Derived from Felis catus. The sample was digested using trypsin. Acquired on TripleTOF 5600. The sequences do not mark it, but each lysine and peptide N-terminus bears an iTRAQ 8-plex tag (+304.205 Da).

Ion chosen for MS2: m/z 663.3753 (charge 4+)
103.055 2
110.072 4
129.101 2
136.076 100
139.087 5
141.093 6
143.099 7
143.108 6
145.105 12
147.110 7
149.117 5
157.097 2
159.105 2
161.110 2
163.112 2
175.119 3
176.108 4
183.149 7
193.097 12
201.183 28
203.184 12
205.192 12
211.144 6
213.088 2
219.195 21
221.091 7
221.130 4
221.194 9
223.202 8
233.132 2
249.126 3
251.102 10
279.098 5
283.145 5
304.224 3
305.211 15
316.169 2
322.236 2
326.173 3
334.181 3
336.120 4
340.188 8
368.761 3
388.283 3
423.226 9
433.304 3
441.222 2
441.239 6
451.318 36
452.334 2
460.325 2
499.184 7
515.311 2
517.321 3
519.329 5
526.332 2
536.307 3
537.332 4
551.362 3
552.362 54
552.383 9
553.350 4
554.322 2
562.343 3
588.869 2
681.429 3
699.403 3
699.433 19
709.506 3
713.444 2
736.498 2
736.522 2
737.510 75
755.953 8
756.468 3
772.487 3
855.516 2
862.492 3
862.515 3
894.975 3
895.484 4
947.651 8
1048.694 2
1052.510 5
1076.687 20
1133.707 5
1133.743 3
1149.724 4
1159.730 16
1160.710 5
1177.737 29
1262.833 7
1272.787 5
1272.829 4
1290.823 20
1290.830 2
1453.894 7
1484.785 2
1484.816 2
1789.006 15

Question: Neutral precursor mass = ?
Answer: 2649.472 Da, i.e. (m/z − 1.00728) × 4.

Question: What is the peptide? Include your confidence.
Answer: KPLETLYGYDYFTK
Match probability: 99%
Runners-up: none close

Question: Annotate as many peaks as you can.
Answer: 136.076 -> immonium Y, 183.149 -> internal PL-CO, 193.097 -> internal YG-CO, 211.144 -> internal PL, 221.091 -> internal YG, 251.102 -> internal YD-CO, 279.098 -> internal YD, 305.211 -> cleaved tag, 336.120 -> internal GYD, 340.188 -> internal PLE, 433.304 -> y1-H2O, 451.318 -> y1, 499.184 -> internal YGYD, 552.362 -> y2, 681.429 -> y3-H2O, 699.433 -> y3, 709.506 -> a1, 737.510 -> b1, 755.953 -> b8 2+, 862.492 -> y4, 947.651 -> b3, 1048.694 -> a4, 1076.687 -> b4, 1159.730 -> b5-H2O, 1160.710 -> b5-NH3, 1177.737 -> b5, 1262.833 -> a6, 1272.829 -> b6-H2O, 1290.823 -> b6, 1453.894 -> b7, 1789.006 -> b10

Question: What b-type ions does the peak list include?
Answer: b1, b3, b4, b5, b6, b7, b8 and b10.

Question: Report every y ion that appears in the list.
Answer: y1, y2, y3 and y4.